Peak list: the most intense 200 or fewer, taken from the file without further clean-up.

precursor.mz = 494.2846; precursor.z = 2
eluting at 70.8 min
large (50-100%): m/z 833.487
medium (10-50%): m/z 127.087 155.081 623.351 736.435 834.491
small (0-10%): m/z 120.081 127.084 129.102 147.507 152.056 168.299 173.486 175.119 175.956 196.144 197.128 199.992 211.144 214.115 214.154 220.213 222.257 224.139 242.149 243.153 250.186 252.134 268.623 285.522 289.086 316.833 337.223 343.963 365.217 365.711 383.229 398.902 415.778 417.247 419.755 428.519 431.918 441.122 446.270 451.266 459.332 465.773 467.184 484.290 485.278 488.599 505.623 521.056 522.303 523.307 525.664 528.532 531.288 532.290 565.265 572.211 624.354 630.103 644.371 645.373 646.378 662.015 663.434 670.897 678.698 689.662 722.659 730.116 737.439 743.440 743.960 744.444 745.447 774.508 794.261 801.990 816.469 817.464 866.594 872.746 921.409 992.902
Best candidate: GPPLTALYR (prob. 99%)
PTMs: none | Calculated mass: 986.5549 Da | Bond coverage: 7 of 8 | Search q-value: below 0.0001 | Source protein: Protein kinase domain-containing protein (CHLRE_09g400800v5, A0A2K3DCT9) | Residues the ladder does not order: L7-Y8
Peak annotations:
y_7: 833.487
a_2: 127.087
y_7 iso1: 834.491
y_5: 623.351
b_2: 155.081
y_6: 736.435
y_4: 522.303
b_3: 252.134
y_8²⁺: 465.773
y_1: 175.119
y_5 iso1: 624.354
b_4: 365.217
y_7²⁺: 417.247
y_3: 451.266
y_6 iso1: 737.439
internal PLTA: 383.229
a_3: 224.139
parent-H2O²⁺: 485.278
a_4: 337.223
internal PL: 211.144
y_4 iso1: 523.307

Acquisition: The sample material stems from Chlamydomonas reinhardtii. Conditions of this sample: material: soluble secretome of mating gametes; extract: SDS-PAGE gel slice, tryptic digest. Cleavage enzyme: trypsin. MS/MS acquired on Orbitrap Fusion.